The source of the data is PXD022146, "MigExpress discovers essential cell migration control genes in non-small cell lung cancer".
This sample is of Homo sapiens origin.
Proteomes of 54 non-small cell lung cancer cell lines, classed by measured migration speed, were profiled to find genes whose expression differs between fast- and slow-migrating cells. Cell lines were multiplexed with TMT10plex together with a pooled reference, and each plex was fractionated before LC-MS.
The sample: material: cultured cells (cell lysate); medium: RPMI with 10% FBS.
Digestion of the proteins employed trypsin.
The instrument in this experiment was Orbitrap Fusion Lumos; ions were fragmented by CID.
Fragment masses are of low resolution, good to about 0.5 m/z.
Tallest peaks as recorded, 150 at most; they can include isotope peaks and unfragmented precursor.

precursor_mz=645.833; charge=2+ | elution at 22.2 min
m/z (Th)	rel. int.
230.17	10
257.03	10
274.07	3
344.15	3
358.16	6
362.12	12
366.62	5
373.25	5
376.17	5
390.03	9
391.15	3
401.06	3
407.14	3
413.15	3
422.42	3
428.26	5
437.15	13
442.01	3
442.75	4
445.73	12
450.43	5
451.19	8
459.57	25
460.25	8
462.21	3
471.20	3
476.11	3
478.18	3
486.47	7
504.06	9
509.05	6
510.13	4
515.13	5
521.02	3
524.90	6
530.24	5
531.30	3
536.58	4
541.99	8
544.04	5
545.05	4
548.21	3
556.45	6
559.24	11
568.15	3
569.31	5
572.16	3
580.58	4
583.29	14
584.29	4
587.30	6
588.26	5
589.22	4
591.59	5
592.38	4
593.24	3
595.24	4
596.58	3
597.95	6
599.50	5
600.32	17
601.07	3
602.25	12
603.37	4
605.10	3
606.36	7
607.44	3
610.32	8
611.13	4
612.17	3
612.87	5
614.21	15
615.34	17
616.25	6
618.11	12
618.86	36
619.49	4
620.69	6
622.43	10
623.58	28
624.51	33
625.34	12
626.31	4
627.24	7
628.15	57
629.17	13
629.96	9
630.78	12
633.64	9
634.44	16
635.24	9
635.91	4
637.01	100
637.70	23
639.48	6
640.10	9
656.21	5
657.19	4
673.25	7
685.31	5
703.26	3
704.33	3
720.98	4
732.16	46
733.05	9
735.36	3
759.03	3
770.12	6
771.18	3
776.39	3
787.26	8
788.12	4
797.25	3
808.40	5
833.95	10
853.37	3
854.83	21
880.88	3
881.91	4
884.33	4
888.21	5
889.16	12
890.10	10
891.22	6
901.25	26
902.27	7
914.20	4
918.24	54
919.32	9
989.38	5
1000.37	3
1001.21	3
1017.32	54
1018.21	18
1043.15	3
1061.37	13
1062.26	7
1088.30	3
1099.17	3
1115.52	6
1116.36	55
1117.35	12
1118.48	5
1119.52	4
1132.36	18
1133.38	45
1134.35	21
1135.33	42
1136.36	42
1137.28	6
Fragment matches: [(274.07, "y(2) +VR"), (559.24, "y(4) +WV"), (673.25, "y(5) +N"), (787.26, "y(6) +N"), (390.03, "b(1) +(tmt)-C(cam)"), (504.06, "b(2) +N"), (618.11, "b(3) +N"), (732.16, "b(4) +N"), (918.24, "b(5) +W"), (1017.32, "b(6) +V"), (1116.36, "b(7) +V"), (257.03, "y(2)-17"), (656.21, "y(5)-17"), (884.33, "y(7)-17"), (362.12, "a(1)"), (476.11, "a(2)"), (901.25, "y(7) or b(5)-17"), (637.01, "parent-18^2"), (391.15, "b(1) iso1"), (733.05, "b(4) iso1"), (788.12, "y(6) iso1"), (919.32, "b(5) iso1"), (1018.21, "b(6) iso1"), (1117.35, "b(7) iso1")]
Leading candidate: (tmt)-C(cam)NNNWVVR (99%)
Modifications: a TMT 6/10/11-plex tag on the N-terminus and carbamidomethylation on C1; Formula: C52[13C]4H88N17[15N]O15S; Calculated monoisotopic mass: 1289.6502 Da; Backbone bonds with an ion: 7 of 7; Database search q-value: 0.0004; Source protein: E3 ubiquitin-protein ligase Midline-1 (MID1, O15344); Residues: 580-587; Order taken from the database: none